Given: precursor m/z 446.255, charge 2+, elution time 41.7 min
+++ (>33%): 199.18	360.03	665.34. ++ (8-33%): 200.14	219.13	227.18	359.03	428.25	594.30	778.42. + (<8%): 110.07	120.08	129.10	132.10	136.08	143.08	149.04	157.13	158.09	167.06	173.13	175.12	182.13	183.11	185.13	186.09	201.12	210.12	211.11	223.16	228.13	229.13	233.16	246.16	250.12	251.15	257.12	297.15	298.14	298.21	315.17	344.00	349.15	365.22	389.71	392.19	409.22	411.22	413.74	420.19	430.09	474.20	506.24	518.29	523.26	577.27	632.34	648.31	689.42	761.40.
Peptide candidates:
1. ILAANYAR (prob. 99%)
Modified residues: none
Calculated monoisotopic mass: 890.4974 Da
Intensity explained: 60%
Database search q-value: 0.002
From protein: CTP synthase (CHLRE_09g406050v5, A0A2K3DF88)
Protein's organism: Chlamydomonas reinhardtii
Observed mass: 890.495 Da
Fragment assignments: {"y1": 175.12, "y2": 246.16, "y3": 409.22, "y4": 523.26, "y5": 594.30, "y6": 665.34, "y7": 778.42, "y7 2+": 389.71, "b2": 227.18, "b3": 298.21, "y1-NH3": 158.09, "y2-NH3": 229.13, "y3-NH3": 392.19, "y4-NH3": 506.24, "y5-NH3": 577.27, "y6-NH3": 648.31, "y7-NH3": 761.40, "a2": 199.18, "internal AA": 143.08, "internal LA-CO": 157.13, "internal LA": 185.13, "internal AN": 186.09, "internal AAN": 257.12, "internal ANY": 349.15, "internal AANY": 420.19, "Imm-Y": 136.08}

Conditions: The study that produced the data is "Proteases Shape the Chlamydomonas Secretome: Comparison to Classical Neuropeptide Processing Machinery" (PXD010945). Source species: Chlamydomonas reinhardtii. Recorded for this sample: material: soluble secretome of mating gametes; extract: SDS-PAGE gel slice, tryptic digest. Cleaved with trypsin. Measured on Orbitrap Fusion.